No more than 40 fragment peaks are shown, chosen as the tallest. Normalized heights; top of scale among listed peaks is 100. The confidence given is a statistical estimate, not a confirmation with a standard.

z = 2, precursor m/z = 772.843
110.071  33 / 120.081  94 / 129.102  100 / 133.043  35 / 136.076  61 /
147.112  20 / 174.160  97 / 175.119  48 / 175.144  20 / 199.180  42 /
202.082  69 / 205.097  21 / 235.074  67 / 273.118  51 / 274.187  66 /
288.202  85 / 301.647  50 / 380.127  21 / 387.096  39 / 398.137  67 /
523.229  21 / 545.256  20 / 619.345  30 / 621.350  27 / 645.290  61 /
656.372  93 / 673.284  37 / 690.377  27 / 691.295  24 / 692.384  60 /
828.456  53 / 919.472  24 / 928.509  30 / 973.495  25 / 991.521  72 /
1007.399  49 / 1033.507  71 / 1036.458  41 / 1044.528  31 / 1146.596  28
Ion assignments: -
Proposed sequence: none found

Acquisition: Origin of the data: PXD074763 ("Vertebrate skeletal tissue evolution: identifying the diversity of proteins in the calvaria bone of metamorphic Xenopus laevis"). The sample under study is from Xenopus laevis. The sample: material: calvaria bone (frontoparietal); time: stage NF60 (metamorphic tadpole). Proteins were proteolysed with trypsin. Measurements were performed with Q Exactive HF-X as the instrument. Fragment peaks have been charge-reduced to 1+ wherever their charge could be determined.